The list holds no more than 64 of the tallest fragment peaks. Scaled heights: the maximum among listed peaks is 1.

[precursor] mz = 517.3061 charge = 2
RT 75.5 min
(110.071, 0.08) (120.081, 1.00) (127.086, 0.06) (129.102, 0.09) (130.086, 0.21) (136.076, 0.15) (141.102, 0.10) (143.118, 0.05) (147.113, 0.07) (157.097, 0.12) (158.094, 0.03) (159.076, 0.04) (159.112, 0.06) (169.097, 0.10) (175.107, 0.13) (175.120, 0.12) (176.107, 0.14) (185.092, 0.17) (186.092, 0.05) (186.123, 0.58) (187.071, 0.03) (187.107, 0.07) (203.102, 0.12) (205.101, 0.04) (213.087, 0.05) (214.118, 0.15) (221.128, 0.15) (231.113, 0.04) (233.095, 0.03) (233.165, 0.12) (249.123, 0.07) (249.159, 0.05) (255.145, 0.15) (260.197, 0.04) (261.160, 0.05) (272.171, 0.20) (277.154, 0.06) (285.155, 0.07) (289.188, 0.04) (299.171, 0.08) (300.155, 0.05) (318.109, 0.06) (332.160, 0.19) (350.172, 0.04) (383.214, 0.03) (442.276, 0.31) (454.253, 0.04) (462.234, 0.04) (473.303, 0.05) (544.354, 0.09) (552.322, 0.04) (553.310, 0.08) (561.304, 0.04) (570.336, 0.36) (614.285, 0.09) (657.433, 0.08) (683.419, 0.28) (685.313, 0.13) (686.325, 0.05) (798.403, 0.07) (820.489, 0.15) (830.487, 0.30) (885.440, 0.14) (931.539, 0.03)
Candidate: NVYIANVLK, probability 0.99
Modified residues: none
Elemental formula: C48H80N12O13
Calculated monoisotopic mass: 1032.5968 Da
Precursor error: +0.8 ppm
Matched intensity: 25%
Backbone bonds with an ion: 6 of 8
Source protein: Type-4 uracil-DNA glycosylase (Rmet_1397, Q1LNJ6)
Measured neutral mass: 1032.598 Da
Order not fixed by the main ion series: N1-V2, N6-V7
Peak labels:
- 147.113: y1 +K
- 260.197: y2 +L
- 473.303: y4 +NV
- 544.354: y5 +A
- 657.433: y6 +I
- 820.489: y7 +Y
- 214.118: b2 +NV
- 561.304: b5 +YIA
- 129.102: y1-18
- 130.086: y1-17
- 186.123: a2
- 285.155: int. ANV
- 299.171: int. IAN
- 462.234: int. YIAN
- 136.076: imm Y
Probable co-eluting peptide: TTFLQGIPR (2+), giving y1 175.120, b2 203.102, y2 272.171, b3 350.172, y4 442.276, y5 570.336, y6 683.419, y7 830.487, y8 931.539

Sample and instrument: Sample source (organism): Cupriavidus metallidurans CH34. Protease for the digest: trypsin. Instrument: Orbitrap Exploris 480, HCD.